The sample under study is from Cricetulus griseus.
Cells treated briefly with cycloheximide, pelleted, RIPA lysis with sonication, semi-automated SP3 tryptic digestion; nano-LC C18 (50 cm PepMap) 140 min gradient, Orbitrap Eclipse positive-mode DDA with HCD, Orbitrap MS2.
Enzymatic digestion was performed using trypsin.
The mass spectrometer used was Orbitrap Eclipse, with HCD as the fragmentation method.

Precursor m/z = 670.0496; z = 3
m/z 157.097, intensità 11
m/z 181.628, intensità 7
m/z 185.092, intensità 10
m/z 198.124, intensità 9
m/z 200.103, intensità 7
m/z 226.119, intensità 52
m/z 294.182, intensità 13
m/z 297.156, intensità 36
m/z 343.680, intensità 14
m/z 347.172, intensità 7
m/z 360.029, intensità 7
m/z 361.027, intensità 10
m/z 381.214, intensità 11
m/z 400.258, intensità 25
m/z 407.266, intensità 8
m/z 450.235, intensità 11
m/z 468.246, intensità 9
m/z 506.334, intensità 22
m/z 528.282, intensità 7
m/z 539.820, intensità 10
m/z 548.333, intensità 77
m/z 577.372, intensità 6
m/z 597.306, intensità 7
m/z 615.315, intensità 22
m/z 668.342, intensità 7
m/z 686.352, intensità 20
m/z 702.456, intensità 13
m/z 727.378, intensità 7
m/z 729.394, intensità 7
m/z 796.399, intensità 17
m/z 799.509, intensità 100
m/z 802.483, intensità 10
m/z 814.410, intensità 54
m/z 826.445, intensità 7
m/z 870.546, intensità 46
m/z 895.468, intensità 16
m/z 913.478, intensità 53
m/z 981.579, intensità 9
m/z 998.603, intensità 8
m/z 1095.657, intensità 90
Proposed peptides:
1. SPPSVFAQVPQAPPVLVFK | very high, 98%
Modified residues: none | Molecular formula: C97H150N22O24 | Theoretical neutral mass: 2007.1193 Da | Explained intensity: 91% | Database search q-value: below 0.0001 | Protein: Aspartate aminotransferase (Got1, G3GZZ0) | Organism: Cricetulus griseus | Precursor neutral mass: 2007.127 Da
Ions assigned:
m/z 294.182: y2+
m/z 506.334: y4+
m/z 702.456: y6+
m/z 799.509: y7+
m/z 400.258: y7++
m/z 870.546: y8+
m/z 998.603: y9+
m/z 1095.657: y10+
m/z 548.333: y10++
m/z 185.092: b2+
m/z 468.246: b5+
m/z 615.315: b6+
m/z 686.352: b7+
m/z 814.410: b8+
m/z 913.478: b9+
m/z 981.579: y9-NH3+
m/z 539.820: y10-NH3++
m/z 450.235: b5-H2O+
m/z 597.306: b6-H2O+
m/z 668.342: b7-H2O+
m/z 796.399: b8-H2O+
m/z 895.468: b9-H2O+
m/z 157.097: a2+
m/z 198.124: PQ-CO internal
m/z 200.103: AQ internal
m/z 226.119: PQ internal
m/z 297.156: PQA internal
m/z 347.172: FAQ internal
m/z 381.214: PPSV internal
m/z 407.266: PPVL internal
m/z 528.282: PPSVF internal